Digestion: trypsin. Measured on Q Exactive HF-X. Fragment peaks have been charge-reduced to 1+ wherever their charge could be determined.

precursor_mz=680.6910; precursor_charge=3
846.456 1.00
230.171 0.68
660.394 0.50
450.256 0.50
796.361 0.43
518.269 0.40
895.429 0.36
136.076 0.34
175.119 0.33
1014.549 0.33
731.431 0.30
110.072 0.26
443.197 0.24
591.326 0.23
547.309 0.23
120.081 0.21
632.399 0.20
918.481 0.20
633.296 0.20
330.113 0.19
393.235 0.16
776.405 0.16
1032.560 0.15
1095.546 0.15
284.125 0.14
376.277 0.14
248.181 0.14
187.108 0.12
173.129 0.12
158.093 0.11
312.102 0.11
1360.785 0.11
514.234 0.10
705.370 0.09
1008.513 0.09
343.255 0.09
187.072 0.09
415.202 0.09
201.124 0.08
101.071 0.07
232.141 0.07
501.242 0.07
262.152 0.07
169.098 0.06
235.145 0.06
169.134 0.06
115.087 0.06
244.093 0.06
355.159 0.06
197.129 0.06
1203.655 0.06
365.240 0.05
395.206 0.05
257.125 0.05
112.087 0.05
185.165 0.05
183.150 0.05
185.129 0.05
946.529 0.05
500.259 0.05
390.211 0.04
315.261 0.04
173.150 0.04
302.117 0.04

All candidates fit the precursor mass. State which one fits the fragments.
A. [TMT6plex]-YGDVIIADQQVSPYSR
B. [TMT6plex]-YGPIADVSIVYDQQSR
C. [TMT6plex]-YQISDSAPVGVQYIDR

Answer: B, [TMT6plex]-YGPIADVSIVYDQQSR. In terms of matched b and y ions, the counts are 4 for A, 16 for B and 2 for C.

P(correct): 99%
Annotation:
101.071 → immonium Q
112.087 → immonium R-NH3
136.076 → immonium Y
158.093 → y1-NH3
169.098 → VS-H2O internal
173.129 → SI-CO internal
175.119 → y1
185.129 → IA internal
187.072 → AD internal
187.108 → VS internal
201.124 → SI internal
230.171 → intact tag
244.093 → DQ internal
257.125 → QQ internal
262.152 → y2
365.240 → a1
390.211 → y3
393.235 → b1
450.256 → b2
500.259 → y4-H2O
501.242 → y4-NH3
518.269 → y4
547.309 → b3
632.399 → a4
633.296 → y5
660.394 → b4
731.431 → b5
796.361 → y6
846.456 → b6
895.429 → y7
1008.513 → y8
1014.549 → b8-H2O
1032.560 → b8
1095.546 → y9